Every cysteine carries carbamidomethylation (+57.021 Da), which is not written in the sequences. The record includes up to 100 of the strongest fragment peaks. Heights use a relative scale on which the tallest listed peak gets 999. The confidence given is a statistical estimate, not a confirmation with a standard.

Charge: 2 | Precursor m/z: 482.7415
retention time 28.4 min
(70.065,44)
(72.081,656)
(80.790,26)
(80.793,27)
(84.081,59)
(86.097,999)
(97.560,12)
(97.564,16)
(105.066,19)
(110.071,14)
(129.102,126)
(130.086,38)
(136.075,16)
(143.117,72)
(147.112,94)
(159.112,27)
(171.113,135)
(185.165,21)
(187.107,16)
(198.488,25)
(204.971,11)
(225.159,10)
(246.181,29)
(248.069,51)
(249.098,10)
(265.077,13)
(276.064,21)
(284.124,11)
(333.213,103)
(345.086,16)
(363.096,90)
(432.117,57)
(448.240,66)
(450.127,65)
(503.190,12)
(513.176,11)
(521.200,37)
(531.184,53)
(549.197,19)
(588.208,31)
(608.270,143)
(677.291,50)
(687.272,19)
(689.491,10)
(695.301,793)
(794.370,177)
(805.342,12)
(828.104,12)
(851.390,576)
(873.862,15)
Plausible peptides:
#1 LGVSCDSVK (prob. 99%)
Modifications: only the fixed ones
Chemical formula: C39H69N11O15S
Calculated mass: 963.4695 Da
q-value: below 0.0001
Protein's organism: Schistosoma mansoni
Interpreted peaks:
y1: 147.112
y2: 246.181
y3: 333.213
y4: 448.240
y5: 608.270
y6: 695.301
y7: 794.370
y8: 851.390
b2: 171.113
y1-H2O: 129.102
y1-NH3: 130.086
y6-H2O: 677.291
a2: 143.117
internal VS-CO: 159.112
internal VS: 187.107
internal SC: 248.069
internal CD: 276.064
internal SCD-H2O: 345.086
internal SCD: 363.096
internal SCDS: 450.127
immonium V: 72.081
immonium K-NH3: 84.081
immonium L/I: 86.097

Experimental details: The sample analysed here came from Schistosoma mansoni. Recorded for this sample: material: esophageal fragment of adult worm; time: adult, 45 days after mouse infection. Peptides were produced with trypsin as the protease. What were the spectra measured on? Q Exactive HF.